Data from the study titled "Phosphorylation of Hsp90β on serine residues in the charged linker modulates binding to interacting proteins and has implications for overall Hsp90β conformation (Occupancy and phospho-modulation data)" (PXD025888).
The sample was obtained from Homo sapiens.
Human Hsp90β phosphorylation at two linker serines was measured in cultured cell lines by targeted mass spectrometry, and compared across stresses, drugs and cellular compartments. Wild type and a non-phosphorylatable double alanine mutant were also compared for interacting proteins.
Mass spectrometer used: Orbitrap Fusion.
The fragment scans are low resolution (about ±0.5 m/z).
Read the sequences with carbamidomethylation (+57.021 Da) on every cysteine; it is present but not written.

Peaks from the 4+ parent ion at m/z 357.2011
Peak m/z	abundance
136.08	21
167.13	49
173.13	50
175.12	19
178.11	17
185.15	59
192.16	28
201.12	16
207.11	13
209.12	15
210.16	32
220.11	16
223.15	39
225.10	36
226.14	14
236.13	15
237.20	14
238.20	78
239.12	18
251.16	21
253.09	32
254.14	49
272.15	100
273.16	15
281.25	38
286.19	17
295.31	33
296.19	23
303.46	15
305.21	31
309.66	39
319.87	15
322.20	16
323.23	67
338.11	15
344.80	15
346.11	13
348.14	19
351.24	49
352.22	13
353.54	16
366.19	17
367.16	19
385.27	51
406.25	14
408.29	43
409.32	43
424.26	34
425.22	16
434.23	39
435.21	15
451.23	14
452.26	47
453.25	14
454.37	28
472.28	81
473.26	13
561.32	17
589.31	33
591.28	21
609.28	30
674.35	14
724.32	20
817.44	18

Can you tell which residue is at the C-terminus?
R, arginine.

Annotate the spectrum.
y2: 272.15
y4: 472.28
b2: 238.20
a3: 323.23
y1: 185.15
y3: 385.27
y1-H2O: 167.13
b3: 351.24
b4: 452.26
b7 2+: 409.32
b5 2+: 295.31
b5: 589.31
a2: 210.16
y5 2+: 305.21
y5: 609.28
y6: 724.32
b7: 817.44
a5: 561.32
b2-H2O: 220.11
b4 isotope: 453.25
y4 isotope: 473.26
b3 isotope: 352.22

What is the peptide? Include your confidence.
R[+10.0083]ALTHIDHSLSR[+10.0083]
Match confidence: almost certain
Not ruled out: none close

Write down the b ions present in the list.
b2, b3, b4, b5 and b7.